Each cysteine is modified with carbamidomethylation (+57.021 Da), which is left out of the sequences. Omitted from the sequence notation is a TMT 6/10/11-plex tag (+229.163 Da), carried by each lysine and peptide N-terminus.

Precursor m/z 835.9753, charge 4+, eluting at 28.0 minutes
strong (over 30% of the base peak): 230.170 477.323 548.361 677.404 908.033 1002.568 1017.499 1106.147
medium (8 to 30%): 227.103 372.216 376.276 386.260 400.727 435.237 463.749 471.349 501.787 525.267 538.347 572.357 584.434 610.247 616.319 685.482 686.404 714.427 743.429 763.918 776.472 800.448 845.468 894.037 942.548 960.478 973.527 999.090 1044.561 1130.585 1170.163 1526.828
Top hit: LTGAGGGGCGITLLKPGLEQPEVEATK, probability 99%
Mods: only the fixed ones | Chemical formula: C138[13C]12H253N34[15N]3O45S | Precursor error: +1.2 ppm | Cleavages seen: 16 of 26 | Protein match: Mevalonate kinase (MVK, Q03426)
Peak labels:
376.276  y1
477.323  y2
548.361  y3
677.404  y4
776.472  y5
1002.568  y7
501.787  y7^2+
1526.828  y12
763.918  y12^2+
942.548  y13^2+
999.090  y14^2+
572.357  b4
686.404  b6
743.429  b7
800.448  b8
960.478  b9
1017.499  b10
1130.585  b11
908.033  b15^2+
1170.163  b20^2+
227.103  int. PE
471.349  int. LK
525.267  int. PGLEQ
584.434  int. LLK
685.482  int. TLLK
230.170  cleaved tag

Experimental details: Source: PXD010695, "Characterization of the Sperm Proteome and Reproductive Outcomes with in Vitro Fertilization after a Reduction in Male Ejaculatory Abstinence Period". Species sampled: Homo sapiens. Sample conditions: material: sperm from semen; clinical group: normal. Digestion of the proteins employed trypsin. Instrument = Orbitrap Fusion; fragmentation = HCD.